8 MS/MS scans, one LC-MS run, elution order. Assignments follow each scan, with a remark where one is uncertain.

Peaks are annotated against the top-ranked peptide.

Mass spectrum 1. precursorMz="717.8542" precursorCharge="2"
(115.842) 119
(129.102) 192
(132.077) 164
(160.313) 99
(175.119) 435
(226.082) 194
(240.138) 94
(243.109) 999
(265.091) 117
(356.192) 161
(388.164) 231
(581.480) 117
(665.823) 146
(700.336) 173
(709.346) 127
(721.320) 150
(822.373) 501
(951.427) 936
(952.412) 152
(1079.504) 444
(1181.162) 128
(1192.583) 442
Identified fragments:
175.119: y1 +R
721.320: y6
822.373: y7 +T
951.427: y8 +E
1079.504: y9 +K
1192.583: y10 +L
243.109: b2 +NQ
356.192: b3 +L
226.082: b2-NH3
709.346: precursor-NH3++
Matches: {"NQLKETTE[Methyl]AAC[Carbamidomethyl]R": 0.85}

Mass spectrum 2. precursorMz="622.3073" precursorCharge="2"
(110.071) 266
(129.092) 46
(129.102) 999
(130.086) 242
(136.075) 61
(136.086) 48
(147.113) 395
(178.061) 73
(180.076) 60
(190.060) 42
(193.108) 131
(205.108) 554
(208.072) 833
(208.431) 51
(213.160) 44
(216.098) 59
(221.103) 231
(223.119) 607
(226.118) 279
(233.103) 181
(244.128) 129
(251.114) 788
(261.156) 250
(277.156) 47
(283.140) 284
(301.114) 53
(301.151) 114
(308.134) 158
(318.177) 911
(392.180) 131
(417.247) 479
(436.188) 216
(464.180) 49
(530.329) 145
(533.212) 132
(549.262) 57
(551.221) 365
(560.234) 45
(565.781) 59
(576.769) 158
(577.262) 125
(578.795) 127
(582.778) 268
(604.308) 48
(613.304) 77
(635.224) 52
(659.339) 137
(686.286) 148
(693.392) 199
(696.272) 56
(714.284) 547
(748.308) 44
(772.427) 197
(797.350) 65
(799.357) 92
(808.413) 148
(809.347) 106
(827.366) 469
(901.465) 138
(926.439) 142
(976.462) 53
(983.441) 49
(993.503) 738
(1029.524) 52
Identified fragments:
147.113: y1 +K
261.156: y2 +N
318.177: y3 +G
417.247: y4 +V
530.329: y5 +L
693.392: y6 +Y
808.413: y7 +D
993.503: y9 +GQ
565.781: y10++ +H
251.114: b2 +[Delta:H(2)C(2)]-SH
308.134: b3 +G
436.188: b4 +Q
551.221: b5 +D
714.284: b6 +Y
827.366: b7 +L
926.439: b8 +V
549.262: b10++ +GN
129.102: y1-H2O
130.086: y1-NH3
244.128: y2-NH3
301.151: y3-NH3
976.462: y9-NH3
233.103: b2-H2O
533.212: b5-H2O
696.272: b6-H2O
809.347: b7-H2O
223.119: a2
686.286: a6
613.304: precursor-H2O++
213.160: int(LV)
277.156: int(YL)
301.114: int(GQD)
392.180: int(DYL)
464.180: int(GQDY)
110.071: imm(H)
136.075: imm(Y)
Matches: {"[Delta:H(2)C(2)]-SHGQDYLVGNK": 0.90}

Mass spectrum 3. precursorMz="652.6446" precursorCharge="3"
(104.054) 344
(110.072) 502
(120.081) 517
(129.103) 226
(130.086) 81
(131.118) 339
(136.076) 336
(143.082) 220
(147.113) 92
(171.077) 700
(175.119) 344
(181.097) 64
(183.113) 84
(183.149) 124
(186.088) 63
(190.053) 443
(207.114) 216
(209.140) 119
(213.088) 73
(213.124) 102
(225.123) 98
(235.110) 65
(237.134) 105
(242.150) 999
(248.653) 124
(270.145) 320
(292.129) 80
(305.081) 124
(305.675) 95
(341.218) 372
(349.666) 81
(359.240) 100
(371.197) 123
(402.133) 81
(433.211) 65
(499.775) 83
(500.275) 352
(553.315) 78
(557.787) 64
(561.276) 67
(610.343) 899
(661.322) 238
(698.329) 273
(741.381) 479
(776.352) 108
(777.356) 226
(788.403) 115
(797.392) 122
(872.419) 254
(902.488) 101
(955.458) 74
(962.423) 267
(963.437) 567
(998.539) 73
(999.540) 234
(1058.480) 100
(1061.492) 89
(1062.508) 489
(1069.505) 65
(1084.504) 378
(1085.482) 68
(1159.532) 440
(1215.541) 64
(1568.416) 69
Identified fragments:
175.119: y1 +R
359.240: y3 +AI
248.653: y4++ +H
553.315: y5 +G
610.343: y6 +G
305.675: y6++
741.381: y7 +M
371.197: y7++
872.419: y8 +M
1058.480: y10 +GE
1159.532: y11 +T
171.077: b2 +[Delta:H(2)C(2)]-SG
270.145: b3 +V
433.211: b4 +Y
561.276: b5 +Q
698.329: b6 +H
349.666: b6++
797.392: b7 +V
955.458: b9 +TG
1084.504: b10 +E
1215.541: b11 +M
143.082: a2
242.150: a3
209.140: int(HV-CO)
237.134: int(HV)
292.129: int(YQ)
104.054: imm(M)
110.072: imm(H)
136.076: imm(Y)
Matches: {"[Delta:H(2)C(2)]-SGVYQHVTGEMMGGHAIR": 0.80}

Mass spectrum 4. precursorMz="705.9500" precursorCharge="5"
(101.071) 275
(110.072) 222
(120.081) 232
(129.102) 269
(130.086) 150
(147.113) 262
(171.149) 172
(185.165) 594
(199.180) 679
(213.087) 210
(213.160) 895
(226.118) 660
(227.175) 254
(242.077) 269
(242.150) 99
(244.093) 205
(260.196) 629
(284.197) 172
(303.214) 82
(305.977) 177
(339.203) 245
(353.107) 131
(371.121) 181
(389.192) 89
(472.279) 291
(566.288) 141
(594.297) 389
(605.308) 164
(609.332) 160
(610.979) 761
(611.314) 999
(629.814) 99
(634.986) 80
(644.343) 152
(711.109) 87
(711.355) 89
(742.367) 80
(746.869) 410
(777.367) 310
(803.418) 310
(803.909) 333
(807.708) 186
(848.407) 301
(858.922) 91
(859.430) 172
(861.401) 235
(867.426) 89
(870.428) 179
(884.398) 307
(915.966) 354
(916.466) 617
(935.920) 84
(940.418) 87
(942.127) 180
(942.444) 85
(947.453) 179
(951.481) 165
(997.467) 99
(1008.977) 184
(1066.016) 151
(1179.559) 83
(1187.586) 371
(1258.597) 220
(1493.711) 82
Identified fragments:
147.113: y1 +K
260.196: y2 +I
472.279: y4 +PD
609.332: y5 +H
884.398: y7 +C[Carbamidomethyl]D
997.467: y8 +I
1258.597: y10 +NF
1008.977: y17++
1179.559: y20++ +N[Deamidated]II
227.175: b2 +LL
916.466: b18++
129.102: y1-H2O
130.086: y1-NH3
199.180: a2
226.118: int(GAP)
101.071: imm(Q)
110.072: imm(H)
120.081: imm(F)
Matches: {"LLQDSGAPDGTLN[Deamidated]IIHGQHEAVNFIC[Carbamidomethyl]DHPDIK": 0.40, "LLQDSGAPDGTLNIIHGQHEAVNFIC[Carbamidomethyl]DHPDIK via the M+1 peak": 0.40}

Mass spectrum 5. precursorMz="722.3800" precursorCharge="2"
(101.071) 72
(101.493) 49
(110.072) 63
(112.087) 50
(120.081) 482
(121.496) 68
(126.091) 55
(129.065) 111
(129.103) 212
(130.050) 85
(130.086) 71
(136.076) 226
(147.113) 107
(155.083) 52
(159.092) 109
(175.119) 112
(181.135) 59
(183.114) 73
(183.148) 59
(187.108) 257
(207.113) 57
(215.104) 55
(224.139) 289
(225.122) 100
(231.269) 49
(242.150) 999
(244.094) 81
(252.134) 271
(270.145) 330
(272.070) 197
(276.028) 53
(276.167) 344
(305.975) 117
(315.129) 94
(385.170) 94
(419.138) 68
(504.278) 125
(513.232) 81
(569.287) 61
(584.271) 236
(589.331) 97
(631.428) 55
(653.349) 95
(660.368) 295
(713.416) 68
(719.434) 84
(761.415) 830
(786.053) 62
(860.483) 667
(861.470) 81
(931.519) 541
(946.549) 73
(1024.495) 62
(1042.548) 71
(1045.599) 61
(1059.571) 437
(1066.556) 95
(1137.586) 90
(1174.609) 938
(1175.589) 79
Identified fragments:
175.119: y1 +R
276.167: y2 +T
589.331: y5 +ALE
660.368: y6 +A
761.415: y7 +T
860.483: y8 +V
931.519: y9 +A
1059.571: y10 +Q
1174.609: y11 +D
270.145: b2 +[Acetyl]-NI
385.170: b3 +D
513.232: b4 +Q
584.271: b5 +A
1042.548: y10-NH3
252.134: b2-H2O
129.065: a1
242.150: a2
244.094: int(DQ)
315.129: int(DQA)
101.071: imm(Q)
112.087: imm(R-NH3)
Matches: {"[Acetyl]-NIDQAVTAALETR": 0.75}

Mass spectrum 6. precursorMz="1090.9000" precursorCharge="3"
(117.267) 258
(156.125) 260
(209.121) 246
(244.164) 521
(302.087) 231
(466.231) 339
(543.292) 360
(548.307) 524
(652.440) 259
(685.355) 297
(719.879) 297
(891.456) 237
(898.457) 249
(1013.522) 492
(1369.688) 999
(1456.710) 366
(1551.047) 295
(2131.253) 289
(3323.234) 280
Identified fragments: -
Matches: unassigned

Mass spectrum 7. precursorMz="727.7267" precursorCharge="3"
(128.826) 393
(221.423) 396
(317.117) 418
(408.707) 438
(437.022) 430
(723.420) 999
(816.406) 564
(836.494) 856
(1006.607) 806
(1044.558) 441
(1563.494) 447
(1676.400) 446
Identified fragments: -
Matches: no confident match

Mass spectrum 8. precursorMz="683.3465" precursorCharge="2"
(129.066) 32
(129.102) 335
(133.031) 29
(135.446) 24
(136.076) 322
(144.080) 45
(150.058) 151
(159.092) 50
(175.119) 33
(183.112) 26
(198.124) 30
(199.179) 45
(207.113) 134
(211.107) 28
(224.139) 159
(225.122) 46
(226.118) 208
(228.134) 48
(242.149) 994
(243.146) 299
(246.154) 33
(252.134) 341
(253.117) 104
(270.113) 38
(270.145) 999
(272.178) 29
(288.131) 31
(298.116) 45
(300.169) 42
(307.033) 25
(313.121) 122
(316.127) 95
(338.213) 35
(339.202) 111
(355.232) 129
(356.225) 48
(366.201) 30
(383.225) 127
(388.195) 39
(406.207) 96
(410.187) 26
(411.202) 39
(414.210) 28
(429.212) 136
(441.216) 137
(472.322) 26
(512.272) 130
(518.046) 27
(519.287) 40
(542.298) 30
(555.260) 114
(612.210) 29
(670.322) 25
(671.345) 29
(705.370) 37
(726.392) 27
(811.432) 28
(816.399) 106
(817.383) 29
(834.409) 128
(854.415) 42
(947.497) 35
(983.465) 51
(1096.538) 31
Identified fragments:
150.058: y1 +M
313.121: y2 +Y
441.216: y3 +K
555.260: y4 +N
854.415: y6 +WL
983.465: y7 +E
1096.538: y8 +I
270.145: b2 +[Acetyl]-NL
383.225: b3 +I
512.272: b4 +E
811.432: b6 +WL
252.134: b2-H2O
253.117: b2-NH3
366.201: b3-NH3
129.066: a1
242.149: a2
355.232: a3
228.134: int(LN)
243.146: int(NK)
298.116: int(EW-H2O)
300.169: int(WL)
316.127: int(EW)
356.225: int(LNK)
406.207: int(NKY)
411.202: int(IEW-H2O)
414.210: int(WLN)
429.212: int(IEW)
519.287: int(LNKY)
542.298: int(LIEW)
136.076: imm(Y)
159.092: imm(W)
Matches: {"[Acetyl]-NLIEWLNKYM": 0.85}

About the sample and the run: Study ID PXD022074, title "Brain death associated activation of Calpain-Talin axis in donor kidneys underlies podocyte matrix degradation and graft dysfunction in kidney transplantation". The origin of the sample is Homo sapiens. Sample conditions: run type: fraction series; material: kidney cortex biopsy, pooled; fraction: gel slice 19. Digestion protease: trypsin. MS/MS acquired on Q Exactive HF.